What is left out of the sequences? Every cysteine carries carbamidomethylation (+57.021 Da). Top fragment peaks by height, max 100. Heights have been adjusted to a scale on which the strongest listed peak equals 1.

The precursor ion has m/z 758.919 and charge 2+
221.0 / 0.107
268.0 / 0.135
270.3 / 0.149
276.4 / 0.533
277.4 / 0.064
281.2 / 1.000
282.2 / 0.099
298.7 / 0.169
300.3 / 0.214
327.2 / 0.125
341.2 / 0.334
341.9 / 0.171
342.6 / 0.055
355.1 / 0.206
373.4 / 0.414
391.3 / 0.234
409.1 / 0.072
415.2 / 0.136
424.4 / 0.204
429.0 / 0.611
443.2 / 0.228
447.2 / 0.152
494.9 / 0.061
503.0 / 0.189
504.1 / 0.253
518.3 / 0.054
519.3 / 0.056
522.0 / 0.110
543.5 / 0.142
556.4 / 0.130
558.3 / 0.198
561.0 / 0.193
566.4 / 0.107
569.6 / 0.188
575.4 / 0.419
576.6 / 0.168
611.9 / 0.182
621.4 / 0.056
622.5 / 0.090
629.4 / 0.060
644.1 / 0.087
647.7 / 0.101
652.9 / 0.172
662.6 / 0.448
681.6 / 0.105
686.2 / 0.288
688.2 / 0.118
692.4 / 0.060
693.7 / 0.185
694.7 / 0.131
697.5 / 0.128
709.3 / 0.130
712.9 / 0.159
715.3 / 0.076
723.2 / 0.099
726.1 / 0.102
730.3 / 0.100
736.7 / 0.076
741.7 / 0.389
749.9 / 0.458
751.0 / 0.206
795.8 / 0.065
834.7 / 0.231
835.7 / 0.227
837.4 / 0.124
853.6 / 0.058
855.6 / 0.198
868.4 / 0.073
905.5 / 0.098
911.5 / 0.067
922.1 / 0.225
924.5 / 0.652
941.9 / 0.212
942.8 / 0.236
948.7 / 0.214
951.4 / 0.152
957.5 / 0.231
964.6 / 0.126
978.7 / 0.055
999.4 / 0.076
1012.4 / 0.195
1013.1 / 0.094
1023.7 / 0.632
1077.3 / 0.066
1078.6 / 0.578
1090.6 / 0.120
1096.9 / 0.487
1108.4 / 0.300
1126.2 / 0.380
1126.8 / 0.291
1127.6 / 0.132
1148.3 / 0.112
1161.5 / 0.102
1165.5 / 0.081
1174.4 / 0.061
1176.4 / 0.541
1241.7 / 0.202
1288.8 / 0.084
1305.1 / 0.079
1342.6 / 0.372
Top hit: VLLLDEATSALDTR, 99%
Mods: none; Elemental formula: C65H113N17O24; Cleavages seen: 8 of 13; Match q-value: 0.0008; Order not fixed by the main ion series: V1-L2, D5-E6, A7-T8, A10-L11
Peak annotations: 276.4 -> y2, 391.3 -> y3, 575.4 -> y5, 662.6 -> y6, 834.7 -> y8, 1078.6 -> y10, 652.9 -> y12++, 855.6 -> b8, 942.8 -> b9, 1126.8 -> b11, 1241.7 -> b12, 1342.6 -> b13, 558.3 -> y5-NH3, 736.7 -> b7-H2O, 749.9 -> prec-H2O++, 576.6 -> y5 isotope

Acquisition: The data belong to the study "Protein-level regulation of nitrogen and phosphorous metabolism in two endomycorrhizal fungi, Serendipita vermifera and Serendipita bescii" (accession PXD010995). The analysed material came from Serendipita vermifera MAFF 305830. Sample conditions: method: 2D LC-MS/MS, LTQ Orbitrap. Digested with trypsin. Low-resolution MS/MS; allow 0.5 m/z on fragment masses.